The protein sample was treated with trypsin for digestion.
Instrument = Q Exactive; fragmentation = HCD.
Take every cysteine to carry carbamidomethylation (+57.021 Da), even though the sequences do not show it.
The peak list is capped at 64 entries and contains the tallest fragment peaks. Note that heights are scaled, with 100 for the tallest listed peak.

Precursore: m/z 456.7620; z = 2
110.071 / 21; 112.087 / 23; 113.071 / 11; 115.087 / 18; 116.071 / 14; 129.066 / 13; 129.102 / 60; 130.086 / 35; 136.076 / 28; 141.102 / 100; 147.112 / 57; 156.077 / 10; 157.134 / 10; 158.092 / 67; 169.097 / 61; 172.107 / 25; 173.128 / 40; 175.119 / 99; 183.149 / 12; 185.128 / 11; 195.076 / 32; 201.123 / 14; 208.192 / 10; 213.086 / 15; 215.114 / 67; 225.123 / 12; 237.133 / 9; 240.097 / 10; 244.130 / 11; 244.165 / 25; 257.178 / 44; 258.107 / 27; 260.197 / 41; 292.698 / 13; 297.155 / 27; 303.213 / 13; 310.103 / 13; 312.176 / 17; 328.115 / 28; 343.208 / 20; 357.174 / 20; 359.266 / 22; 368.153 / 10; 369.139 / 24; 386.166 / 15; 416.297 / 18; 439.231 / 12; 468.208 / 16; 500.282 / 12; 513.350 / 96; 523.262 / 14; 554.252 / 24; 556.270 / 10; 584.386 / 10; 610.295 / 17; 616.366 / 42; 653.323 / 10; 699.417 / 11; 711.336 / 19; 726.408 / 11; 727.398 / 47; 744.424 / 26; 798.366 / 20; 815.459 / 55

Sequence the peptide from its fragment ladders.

The precursor m/z of 456.7620 at charge 2+ translates to a neutral mass of 911.509 Da.

For the y series, read from the C-terminus and start from water plus a proton (19.018):
y1 147.112: +128.094 = K
y2 260.197: +113.085 = L/I
y3 359.266: +99.069 = V
y? 616.366: +257.100 = possibly A + W, or C(+57.02) + P, or E + Q (order not shown)
y? 744.424: +128.058 = Q
y? 815.459: +71.035 = A
The last y ion falls 97.06 short of MH+, which corresponds to P

b ladder from the N-terminus, baseline proton = 1.007:
b2 169.097: +168.090 = possibly A + P (order not shown)
b3 297.155: +128.058 = Q
b? 554.252: +257.097 = possibly A + W, or C(+57.02) + P, or E + Q (order not shown)
b? 653.323: +99.071 = V
What is left from the last b ion to MH+ less water: 241.18 = possibly K + L/I (order not shown)

These steps get as far as PAQ<gap 257.097>VLK, leaving the gaps open. Mass does not tell L from I, so L stands for either.

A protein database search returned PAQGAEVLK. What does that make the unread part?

257.097: GAE, 257.101 by calculation
Calculated mass 911.508 Da; observed 911.509 Da.

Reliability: 99%
Peak assignments: 129.102 (y1-H2O); 130.086 (y1-NH3); 141.102 (a2); 147.112 (y1); 169.097 (b2); 240.097 (internal GAE-H2O); 258.107 (internal GAE); 260.197 (y2); 297.155 (b3); 357.174 (internal GAEV); 359.266 (y3); 386.166 (internal QGAE); 554.252 (b6); 616.366 (y6); 653.323 (b7); 726.408 (y7-H2O); 727.398 (y7-NH3); 744.424 (y7); 815.459 (y8)